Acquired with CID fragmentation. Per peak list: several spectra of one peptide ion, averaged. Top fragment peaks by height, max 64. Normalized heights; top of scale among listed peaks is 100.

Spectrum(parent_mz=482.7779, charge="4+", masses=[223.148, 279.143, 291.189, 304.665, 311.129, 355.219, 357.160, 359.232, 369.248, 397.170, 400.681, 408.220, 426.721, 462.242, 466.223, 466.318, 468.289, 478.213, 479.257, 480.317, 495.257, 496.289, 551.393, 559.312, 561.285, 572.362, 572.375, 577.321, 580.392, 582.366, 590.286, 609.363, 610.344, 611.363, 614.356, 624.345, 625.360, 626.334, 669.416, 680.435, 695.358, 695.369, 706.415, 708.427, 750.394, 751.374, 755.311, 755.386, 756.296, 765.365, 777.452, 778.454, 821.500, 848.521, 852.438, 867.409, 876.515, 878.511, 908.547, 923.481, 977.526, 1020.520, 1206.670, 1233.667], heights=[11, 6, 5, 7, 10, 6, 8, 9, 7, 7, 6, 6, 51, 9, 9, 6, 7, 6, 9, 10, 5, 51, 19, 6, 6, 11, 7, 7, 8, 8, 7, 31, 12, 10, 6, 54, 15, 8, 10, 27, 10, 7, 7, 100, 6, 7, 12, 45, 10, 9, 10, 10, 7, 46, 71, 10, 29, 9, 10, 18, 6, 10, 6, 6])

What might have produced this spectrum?
SIVLRPLEPAPMQHLAR (confident)

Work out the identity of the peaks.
[(359.232, "y3"), (496.289, "y4"), (624.345, "y5"), (755.386, "y6"), (852.438, "y7"), (426.721, "y7(2+)"), (923.481, "y8"), (462.242, "y8(2+)"), (1020.520, "y9"), (614.356, "y16(3+)"), (908.547, "b8"), (479.257, "y4-NH3"), (480.317, "internal LRPL")]

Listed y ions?
y3, y4, y5, y6, y7, y8, y9 and y16.